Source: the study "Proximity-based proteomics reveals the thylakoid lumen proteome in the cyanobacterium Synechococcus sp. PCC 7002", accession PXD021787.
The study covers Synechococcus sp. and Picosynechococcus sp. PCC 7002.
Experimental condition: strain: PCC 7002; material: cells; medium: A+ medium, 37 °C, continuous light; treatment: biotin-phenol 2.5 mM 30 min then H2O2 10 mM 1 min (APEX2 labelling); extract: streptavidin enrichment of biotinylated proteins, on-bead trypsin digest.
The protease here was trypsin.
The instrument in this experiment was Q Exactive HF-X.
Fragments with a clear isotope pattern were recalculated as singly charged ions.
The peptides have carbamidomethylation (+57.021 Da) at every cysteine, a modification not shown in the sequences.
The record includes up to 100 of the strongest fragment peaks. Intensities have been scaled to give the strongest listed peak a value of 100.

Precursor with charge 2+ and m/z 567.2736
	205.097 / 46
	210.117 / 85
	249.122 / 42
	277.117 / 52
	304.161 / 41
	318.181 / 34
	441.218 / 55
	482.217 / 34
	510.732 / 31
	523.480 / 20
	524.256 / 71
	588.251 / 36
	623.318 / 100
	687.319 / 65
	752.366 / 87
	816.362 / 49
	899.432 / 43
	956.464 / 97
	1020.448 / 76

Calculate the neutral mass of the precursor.
Neutral mass: 1132.533 Da; formula: (m/z − 1.00728) × 2.

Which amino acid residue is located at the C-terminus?
Arginine (R)

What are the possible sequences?
1. LGFEVM[+15.9949]HER: 0.99

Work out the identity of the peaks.
  304.161 y2
  441.218 y3
  588.251 y4
  687.319 y5
  816.362 y6
  482.217 y7^2
  1020.448 y8
  510.732 y8^2
  318.181 b3
  524.256 y4-CH4SO
  623.318 y5-CH4SO
  752.366 y6-CH4SO
  899.432 y7-CH4SO

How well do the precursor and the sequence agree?
Theoretical m/z 567.2740; mass error -0.8 ppm.

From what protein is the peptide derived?
Photosystem II protein D1 2 (psbA2, B1XMC3, Picosynechococcus sp.), residues 326 to 334; number of other genes with the same peptide: 1.

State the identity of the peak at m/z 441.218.
The annotation at m/z 441.218 is y3, which stands for the last 3 residues (HER), charge 1+.